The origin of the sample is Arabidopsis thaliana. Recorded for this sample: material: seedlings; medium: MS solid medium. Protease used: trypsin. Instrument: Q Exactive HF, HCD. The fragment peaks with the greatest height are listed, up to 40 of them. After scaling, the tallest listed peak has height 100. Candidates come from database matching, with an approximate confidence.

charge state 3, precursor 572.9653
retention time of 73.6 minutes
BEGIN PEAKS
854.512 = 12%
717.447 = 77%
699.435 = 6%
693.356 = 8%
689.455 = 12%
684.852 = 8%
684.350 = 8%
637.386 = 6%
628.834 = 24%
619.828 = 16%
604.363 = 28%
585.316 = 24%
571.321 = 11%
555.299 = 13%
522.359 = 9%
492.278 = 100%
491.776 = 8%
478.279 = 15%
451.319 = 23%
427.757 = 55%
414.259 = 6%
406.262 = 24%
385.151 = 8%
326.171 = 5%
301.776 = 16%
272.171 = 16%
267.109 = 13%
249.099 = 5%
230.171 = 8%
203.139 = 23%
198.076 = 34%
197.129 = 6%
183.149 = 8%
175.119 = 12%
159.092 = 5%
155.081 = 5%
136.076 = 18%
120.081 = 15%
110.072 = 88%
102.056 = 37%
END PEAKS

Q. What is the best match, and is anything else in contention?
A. [TMTpro]-TPTLHEWSEELA (prob. 99%)

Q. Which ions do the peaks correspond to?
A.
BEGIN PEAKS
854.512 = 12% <b5+>
717.447 = 77% <b4+>
699.435 = 6% <b4-H2O+>
693.356 = 8% <b9++>
689.455 = 12% <a4+>
684.852 = 8% <b9-H2O++ M+1>
684.350 = 8% <b9-H2O++>
637.386 = 6% <none>
628.834 = 24% <b8++>
619.828 = 16% <b8-H2O++>
604.363 = 28% <b3+>
585.316 = 24% <b7++>
571.321 = 11% <none>
555.299 = 13% <none>
522.359 = 9% <none>
492.278 = 100% <b6++>
491.776 = 8% <none>
478.279 = 15% <none>
451.319 = 23% <none>
427.757 = 55% <b5++>
414.259 = 6% <none>
406.262 = 24% <b1+>
385.151 = 8% <none>
326.171 = 5% <none>
301.776 = 16% <none>
272.171 = 16% <none>
267.109 = 13% <int. HE>
249.099 = 5% <int. HE-H2O>
230.171 = 8% <none>
203.139 = 23% <y2+>
198.076 = 34% <none>
197.129 = 6% <none>
183.149 = 8% <none>
175.119 = 12% <none>
159.092 = 5% <Imm-W>
155.081 = 5% <none>
136.076 = 18% <none>
120.081 = 15% <none>
110.072 = 88% <Imm-H>
102.056 = 37% <Imm-E>
END PEAKS